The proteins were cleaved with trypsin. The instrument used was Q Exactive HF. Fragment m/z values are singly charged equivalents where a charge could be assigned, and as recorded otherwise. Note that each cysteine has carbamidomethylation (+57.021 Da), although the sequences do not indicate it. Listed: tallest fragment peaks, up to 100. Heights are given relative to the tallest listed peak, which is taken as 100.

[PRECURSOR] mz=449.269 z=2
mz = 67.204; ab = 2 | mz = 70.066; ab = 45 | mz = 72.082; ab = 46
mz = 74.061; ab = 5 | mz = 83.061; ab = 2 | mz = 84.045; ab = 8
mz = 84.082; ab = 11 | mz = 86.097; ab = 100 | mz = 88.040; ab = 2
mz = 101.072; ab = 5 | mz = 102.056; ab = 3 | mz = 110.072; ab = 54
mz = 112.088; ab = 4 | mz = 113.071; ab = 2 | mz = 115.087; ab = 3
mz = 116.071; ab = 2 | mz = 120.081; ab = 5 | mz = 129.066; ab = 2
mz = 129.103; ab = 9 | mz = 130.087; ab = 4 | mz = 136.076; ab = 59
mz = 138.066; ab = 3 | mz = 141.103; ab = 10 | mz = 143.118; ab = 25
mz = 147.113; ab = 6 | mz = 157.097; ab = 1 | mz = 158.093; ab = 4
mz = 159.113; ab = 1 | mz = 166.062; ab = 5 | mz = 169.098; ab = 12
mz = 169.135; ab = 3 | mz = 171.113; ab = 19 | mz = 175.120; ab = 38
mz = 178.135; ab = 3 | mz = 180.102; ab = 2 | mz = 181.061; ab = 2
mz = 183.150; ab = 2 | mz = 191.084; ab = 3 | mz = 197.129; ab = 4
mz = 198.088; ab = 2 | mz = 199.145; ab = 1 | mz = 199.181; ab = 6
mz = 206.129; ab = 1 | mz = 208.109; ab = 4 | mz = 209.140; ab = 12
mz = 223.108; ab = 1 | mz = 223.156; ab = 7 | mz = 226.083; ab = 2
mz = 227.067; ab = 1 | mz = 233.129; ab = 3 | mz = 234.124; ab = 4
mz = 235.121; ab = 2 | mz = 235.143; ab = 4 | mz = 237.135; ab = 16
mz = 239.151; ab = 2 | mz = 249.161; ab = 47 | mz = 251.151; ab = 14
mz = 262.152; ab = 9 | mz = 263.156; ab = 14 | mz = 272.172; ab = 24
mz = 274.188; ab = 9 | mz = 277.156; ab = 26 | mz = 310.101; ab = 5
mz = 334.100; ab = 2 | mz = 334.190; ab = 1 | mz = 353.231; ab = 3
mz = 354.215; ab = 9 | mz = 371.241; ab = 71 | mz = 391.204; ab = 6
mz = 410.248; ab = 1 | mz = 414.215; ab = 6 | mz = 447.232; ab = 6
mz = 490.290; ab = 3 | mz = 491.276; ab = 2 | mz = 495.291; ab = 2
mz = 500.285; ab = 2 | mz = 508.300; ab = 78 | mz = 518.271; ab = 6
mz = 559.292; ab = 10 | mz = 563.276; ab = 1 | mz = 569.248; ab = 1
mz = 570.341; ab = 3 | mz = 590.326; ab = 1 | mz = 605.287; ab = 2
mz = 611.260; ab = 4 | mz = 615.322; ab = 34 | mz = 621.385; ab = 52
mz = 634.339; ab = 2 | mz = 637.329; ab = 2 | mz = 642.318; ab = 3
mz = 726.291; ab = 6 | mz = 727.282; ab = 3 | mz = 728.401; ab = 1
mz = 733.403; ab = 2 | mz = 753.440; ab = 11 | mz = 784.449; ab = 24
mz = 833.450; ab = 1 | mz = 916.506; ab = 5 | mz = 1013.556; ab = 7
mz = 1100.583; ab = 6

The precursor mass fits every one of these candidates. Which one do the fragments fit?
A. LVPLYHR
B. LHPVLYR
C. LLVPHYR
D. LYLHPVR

D. Matching b and y ions: 2 for A, 3 for B, 2 for C and 7 for D.

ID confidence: confident, 99%
Ion assignments:
ion	m/z
Imm-L/I	86.10
y4	508.30
y3	371.24
Imm-Y	136.08
Imm-H	110.07
y5	621.39
a2	249.16
Imm-V	72.08
Imm-P	70.07
y1	175.12
b2	277.16
y6	784.45
internal LH	251.15
y2	274.19
y3-NH3	354.22
internal LH-CO	223.16
internal YLH	414.22
Imm-R-NH3	112.09
y1-NH3	158.09
internal PV	197.13
internal PV-CO	169.14
y3-H2O	353.23
y4-H2O	490.29
y4-NH3	491.28
internal HP	235.12
internal HPV	334.19